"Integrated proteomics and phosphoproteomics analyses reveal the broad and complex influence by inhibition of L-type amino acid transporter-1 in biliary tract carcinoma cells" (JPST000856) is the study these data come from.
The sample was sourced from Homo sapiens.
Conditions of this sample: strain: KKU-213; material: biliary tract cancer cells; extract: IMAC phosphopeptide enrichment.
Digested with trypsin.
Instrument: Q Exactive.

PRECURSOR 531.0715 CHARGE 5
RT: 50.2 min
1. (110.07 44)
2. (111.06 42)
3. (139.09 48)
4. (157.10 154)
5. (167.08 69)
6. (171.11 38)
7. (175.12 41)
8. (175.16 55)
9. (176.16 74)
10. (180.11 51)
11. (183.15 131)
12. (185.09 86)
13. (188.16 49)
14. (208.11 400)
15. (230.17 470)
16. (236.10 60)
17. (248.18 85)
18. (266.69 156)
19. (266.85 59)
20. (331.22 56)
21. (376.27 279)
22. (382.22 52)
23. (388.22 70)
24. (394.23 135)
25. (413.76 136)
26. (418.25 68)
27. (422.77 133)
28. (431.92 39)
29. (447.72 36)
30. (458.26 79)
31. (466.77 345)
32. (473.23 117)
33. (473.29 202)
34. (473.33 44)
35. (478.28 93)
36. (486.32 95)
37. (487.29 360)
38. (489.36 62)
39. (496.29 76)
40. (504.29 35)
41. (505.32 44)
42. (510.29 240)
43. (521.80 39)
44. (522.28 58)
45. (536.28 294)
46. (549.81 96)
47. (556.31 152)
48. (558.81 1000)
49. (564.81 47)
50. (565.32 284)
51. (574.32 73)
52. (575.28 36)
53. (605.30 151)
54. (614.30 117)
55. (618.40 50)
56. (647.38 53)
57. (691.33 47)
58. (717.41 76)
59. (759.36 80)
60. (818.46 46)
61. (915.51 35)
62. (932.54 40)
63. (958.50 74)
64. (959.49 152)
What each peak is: [(376.27, "y1 +K[TMT6plex]"), (266.69, "y2++ +R"), (932.54, "y6"), (466.77, "y6++"), (510.29, "y7++ +S"), (558.81, "y8++ +P"), (331.22, "b1 +[TMT6plex]-T"), (418.25, "b2 +S"), (536.28, "b5++ +S[Phospho]K[TMT6plex]E"), (759.36, "b16+++"), (717.41, "y4-NH3"), (818.46, "y5-NH3"), (915.51, "y6-NH3"), (458.26, "y6-NH3++"), (549.81, "y8-H2O++"), (422.77, "b4-H3PO4++"), (487.29, "b5-H3PO4++"), (614.30, "b7-H3PO4++"), (157.10, "internal PS-CO"), (167.08, "internal PS-H2O"), (185.09, "internal PS"), (230.17, "whole tag")]
Assignment: [TMT6plex]-TSS[Phospho]K[TMT6plex]ESS[Phospho]PIPSPTSDRK[TMT6plex] (possible); [TMT6plex]-TS[Phospho]SK[TMT6plex]ESS[Phospho]PIPSPTSDRK[TMT6plex] (unlikely); [TMT6plex]-TSS[Phospho]K[TMT6plex]ES[Phospho]SPIPSPTSDRK[TMT6plex] (unlikely); [TMT6plex]-TS[Phospho]SK[TMT6plex]ES[Phospho]SPIPSPTSDRK[TMT6plex] (unlikely)
Protein match: Spectrin beta chain, non-erythrocytic 1 (SPTBN1, Q01082)
Taxon: Homo sapiens
Measured neutral mass: 2650.321 Da